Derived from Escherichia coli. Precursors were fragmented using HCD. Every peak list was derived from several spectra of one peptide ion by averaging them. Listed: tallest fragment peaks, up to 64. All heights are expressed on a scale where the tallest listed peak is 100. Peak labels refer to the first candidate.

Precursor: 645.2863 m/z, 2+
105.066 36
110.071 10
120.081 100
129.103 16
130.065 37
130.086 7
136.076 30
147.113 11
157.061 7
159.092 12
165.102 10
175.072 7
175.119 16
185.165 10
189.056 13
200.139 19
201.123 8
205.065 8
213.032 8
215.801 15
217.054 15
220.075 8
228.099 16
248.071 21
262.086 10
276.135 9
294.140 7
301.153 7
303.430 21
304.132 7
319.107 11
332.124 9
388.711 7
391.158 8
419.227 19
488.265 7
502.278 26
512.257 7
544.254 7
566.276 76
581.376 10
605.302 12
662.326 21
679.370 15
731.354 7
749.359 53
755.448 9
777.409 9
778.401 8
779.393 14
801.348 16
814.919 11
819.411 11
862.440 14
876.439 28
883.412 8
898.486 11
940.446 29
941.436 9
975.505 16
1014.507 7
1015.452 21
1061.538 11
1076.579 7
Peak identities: 120.08 = imm F, 175.07 = a2+, 175.12 = y1+, 262.09 = int(GGM[+15.9949]), 332.12 = b3-H2O+, 502.28 = y4-CH4SO+, 512.26 = y9-CH4SO++, 544.25 = y9++, 566.28 = y4+, 662.33 = y5-NH3+, 679.37 = y5+, 819.41 = y7-CH4SO+, 876.44 = y8-CH4SO+, 883.41 = y7+, 940.45 = y8+, 941.44 = y8+ 13C
Top hit: DSFGGM[+15.9949]IPM[+15.9949]FR
Estimated confidence: 99%
Intensity explained: 37%; Backbone bonds with an ion: 6 of 10; Order not shown by the fragments: D1-S2, G5-M6, P8-F10